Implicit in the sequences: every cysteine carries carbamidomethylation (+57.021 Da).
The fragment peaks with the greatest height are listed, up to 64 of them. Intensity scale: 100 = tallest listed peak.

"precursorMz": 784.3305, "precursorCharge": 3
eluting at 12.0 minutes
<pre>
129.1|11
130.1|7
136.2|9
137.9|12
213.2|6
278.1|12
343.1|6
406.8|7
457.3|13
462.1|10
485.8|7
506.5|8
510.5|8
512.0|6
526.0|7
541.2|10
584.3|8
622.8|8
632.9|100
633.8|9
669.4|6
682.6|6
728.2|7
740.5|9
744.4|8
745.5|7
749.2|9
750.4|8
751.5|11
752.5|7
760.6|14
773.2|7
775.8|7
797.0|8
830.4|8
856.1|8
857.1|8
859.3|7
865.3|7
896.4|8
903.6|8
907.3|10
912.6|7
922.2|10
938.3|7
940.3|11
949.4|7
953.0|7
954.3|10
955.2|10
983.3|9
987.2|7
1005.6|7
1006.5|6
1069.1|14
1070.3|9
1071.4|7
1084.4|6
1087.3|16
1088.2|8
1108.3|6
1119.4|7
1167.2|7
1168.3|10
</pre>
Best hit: STHCNQETEPPSSSSSEVEMK
P(correct): 99%
Modifications: only the fixed ones; Calculated monoisotopic mass: 2349.9689 Da; Precursor mass error: +0.3 ppm; Explained intensity: 28%; Bonds covered: 4 of 20
Marked peaks:
mz,ion
278.1,y2+ +MK
896.4,y8+
983.3,y9+ +S
632.9,y12++ +PPS
1087.3,b9+
129.1,y1-H2O+
940.3,b8-H2O+
1088.2,b9+ isotope

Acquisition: Species in the dataset: Drosophila melanogaster and Homo sapiens. Conditions of this sample: strain: S2. Proteins were subjected to digestion with trypsin. Spectrometer: Orbitrap Fusion. Fragment m/z values are accurate only to about 0.5.